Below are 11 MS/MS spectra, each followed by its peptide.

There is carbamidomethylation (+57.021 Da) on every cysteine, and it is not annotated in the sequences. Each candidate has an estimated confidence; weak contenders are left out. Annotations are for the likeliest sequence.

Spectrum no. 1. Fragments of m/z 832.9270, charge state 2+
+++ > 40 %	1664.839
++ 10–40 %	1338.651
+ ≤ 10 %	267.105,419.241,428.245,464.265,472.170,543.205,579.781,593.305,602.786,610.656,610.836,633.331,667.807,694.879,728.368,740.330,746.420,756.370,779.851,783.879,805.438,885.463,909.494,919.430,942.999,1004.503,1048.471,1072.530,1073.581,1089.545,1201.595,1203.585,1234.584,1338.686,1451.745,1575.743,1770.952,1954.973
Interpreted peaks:
633.331,y6
746.420,y7
909.494,y8
1072.530,y9
1201.595,y10
1338.651,y11
1451.745,y12
464.265,b4
593.305,b5
756.370,b6
919.430,b7
1089.545,b9
1203.585,b10
667.807,b11++
1664.839,p
Top candidate: VNIHEYYLGNMLAK
Probability: 99%
Elemental formula: C76H117N19O21S

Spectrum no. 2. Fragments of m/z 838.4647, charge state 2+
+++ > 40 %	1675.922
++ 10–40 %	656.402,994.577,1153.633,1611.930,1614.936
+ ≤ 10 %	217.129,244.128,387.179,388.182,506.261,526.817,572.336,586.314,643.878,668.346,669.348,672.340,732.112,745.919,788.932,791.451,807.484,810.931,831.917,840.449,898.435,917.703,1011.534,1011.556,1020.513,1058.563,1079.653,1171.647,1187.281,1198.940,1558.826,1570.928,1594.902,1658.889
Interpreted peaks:
1020.513,y9
788.932,y14++
656.402,b6
1058.563,b10
1171.647,b11
244.128,y2-NH3
1558.826,y14-H2O
1153.633,b11-H2O
1675.922,p
Top candidate: VSVTIRPGM[+15.9949]TLLMNK
Probability: 90%
Elemental formula: C72H130N20O21S2

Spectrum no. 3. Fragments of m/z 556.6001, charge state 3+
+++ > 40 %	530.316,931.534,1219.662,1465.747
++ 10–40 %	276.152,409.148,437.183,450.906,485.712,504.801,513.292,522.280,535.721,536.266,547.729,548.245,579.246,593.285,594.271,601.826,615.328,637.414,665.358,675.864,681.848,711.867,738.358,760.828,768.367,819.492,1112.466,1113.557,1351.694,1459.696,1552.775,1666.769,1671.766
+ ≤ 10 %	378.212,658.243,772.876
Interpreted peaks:
931.534,y7
530.316,y8++
1219.662,y9
675.864,y10++
450.906,y10+++
1465.747,y11
1552.775,y12
637.414,y5-NH3
601.826,y9-NH3++
768.367,y12-NH3++
Top candidate: DSDMCKNYRILPR
Probability: 98%
Elemental formula: C69H114N22O22S2

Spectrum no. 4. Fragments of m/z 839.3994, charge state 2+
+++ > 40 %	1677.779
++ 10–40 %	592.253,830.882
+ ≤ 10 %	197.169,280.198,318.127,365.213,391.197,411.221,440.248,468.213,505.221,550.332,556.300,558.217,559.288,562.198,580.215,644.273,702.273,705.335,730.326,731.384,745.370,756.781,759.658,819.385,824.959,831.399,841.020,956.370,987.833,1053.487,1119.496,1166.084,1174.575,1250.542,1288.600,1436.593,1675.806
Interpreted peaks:
505.221,y4
592.253,y5
705.335,y6
819.385,y7
1119.496,y9
1250.542,y10
1436.593,y12
559.288,b5
745.370,b6
1288.600,b11
411.221,b4-NH3
830.882,p-NH3++
1677.779,p
Top candidate: KLGEMWNNLSDNEK
Probability: 99%
Elemental formula: C71H112N20O25S

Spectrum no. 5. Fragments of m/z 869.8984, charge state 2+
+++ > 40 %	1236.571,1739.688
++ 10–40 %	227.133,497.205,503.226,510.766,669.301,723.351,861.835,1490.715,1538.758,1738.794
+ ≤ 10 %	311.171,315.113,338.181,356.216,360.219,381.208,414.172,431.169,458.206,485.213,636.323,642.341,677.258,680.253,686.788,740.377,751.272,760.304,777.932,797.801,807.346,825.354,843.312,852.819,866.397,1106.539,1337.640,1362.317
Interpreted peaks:
338.181,y2
485.213,y7++
1236.571,y10
1337.640,y11
669.301,y11++
503.226,b5
1490.715,y13-NH3
1738.794,p
Top candidate: ACVATPLGNVEECYR
Probability: 90%
Elemental formula: C72H115N21O25S2

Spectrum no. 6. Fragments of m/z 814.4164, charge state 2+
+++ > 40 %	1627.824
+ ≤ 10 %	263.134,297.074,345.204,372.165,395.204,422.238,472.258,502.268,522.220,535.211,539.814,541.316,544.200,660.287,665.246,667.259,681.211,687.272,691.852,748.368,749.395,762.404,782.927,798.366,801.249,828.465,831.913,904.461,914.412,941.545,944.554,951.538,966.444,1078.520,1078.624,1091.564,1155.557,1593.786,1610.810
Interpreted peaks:
828.465,y7
941.545,y8
1078.624,y9
539.814,y9++
687.272,b6
914.412,b8
1155.557,b10
1627.824,p
Top candidate: NSSNFHLNQLQGLR
Probability: 90%
Elemental formula: C69H110N24O22

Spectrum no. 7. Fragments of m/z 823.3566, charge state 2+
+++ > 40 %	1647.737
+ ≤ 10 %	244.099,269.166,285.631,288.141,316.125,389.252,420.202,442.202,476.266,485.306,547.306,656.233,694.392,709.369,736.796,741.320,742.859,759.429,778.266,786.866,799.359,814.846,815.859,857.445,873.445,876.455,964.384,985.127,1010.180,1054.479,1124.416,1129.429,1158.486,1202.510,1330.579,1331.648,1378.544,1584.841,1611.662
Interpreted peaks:
476.266,y4
547.306,y5
1054.479,y9
1330.579,y11
316.125,b2
814.846,p-NH3++
Top candidate: WEEFDDNYASLEK
Probability: 90%
Elemental formula: C74H100N16O27

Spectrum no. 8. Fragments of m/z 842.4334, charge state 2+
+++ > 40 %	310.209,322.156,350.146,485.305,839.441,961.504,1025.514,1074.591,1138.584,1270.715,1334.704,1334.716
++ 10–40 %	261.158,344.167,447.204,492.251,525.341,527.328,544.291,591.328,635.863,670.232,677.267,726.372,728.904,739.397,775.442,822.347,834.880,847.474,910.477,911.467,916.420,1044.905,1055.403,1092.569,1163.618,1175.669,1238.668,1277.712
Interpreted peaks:
492.251,y4
591.328,y5
839.441,y7
910.477,y8
1025.514,y9
1138.584,y10
1334.716,y12
350.146,b2
447.204,b3
527.328,y5-CH4SO
775.442,y7-CH4SO
961.504,y9-CH4SO
1074.591,y10-CH4SO
1270.715,y12-CH4SO
322.156,a2
310.209,internal PVL
Top candidate: YWPVLDATFVM[+15.9949]VAR
Probability: 99%
Elemental formula: C80H118N18O20S

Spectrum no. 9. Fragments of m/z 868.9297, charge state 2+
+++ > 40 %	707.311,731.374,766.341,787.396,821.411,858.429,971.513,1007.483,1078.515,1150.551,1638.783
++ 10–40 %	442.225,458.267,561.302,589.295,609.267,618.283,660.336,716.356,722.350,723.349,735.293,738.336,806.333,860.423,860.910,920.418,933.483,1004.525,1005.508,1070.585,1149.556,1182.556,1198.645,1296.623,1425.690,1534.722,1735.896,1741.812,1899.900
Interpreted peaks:
458.267,y4
716.356,y6
787.396,y7
858.429,y8
971.513,y9
1070.585,y10
1198.645,y11
766.341,b6
1150.551,b10
860.423,p-NH3++
Top candidate: DM[+15.9949]LYQVLAAEEPSVR
Probability: 99%
Elemental formula: C75H121N19O26S

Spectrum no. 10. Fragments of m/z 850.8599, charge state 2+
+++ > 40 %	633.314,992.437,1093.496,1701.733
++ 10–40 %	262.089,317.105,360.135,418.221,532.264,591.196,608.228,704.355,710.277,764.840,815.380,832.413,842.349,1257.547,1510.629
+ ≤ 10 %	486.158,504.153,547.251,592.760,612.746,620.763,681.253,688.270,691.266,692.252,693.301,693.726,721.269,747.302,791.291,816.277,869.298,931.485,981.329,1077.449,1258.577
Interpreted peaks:
418.221,y4
532.264,y5
633.314,y6
704.355,y7
832.413,y8
992.437,y9
1093.496,y10
547.251,y10++
764.840,y14++
317.105,b4
608.228,b6
869.298,b8
815.380,y8-NH3
1510.629,y14-H2O
591.196,b6-NH3
691.266,b7-H2O
692.252,b7-NH3
842.349,p-NH3++
Top candidate: GDSGQYTCQATNDVGK
Probability: 99%
Elemental formula: C67H105N21O29S

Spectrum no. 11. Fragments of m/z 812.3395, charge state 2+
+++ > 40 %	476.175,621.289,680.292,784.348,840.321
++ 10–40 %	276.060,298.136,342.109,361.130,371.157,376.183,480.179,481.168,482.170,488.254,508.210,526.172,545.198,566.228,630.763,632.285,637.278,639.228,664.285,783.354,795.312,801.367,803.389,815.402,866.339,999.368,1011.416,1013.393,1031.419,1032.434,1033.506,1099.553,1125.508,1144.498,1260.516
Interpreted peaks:
480.179,y4
680.292,y6
840.321,y7
621.289,b6
784.348,b7
1031.419,b9
1144.498,b10
488.254,b5-H2O
1013.393,b9-H2O
Top candidate: LFSSADYCSLDCSV
Probability: 90%
Elemental formula: C68H102N16O26S2

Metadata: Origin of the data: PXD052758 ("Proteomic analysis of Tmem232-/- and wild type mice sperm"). This sample is of Mus musculus origin. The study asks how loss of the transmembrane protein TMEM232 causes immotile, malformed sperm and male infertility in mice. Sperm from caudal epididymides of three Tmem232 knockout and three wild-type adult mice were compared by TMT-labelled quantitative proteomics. Proteolysis: trypsin. Instrument of acquisition: timsTOF Pro. The peak lists were processed by MaxQuant, which moves fragments of known charge to their 1+ m/z.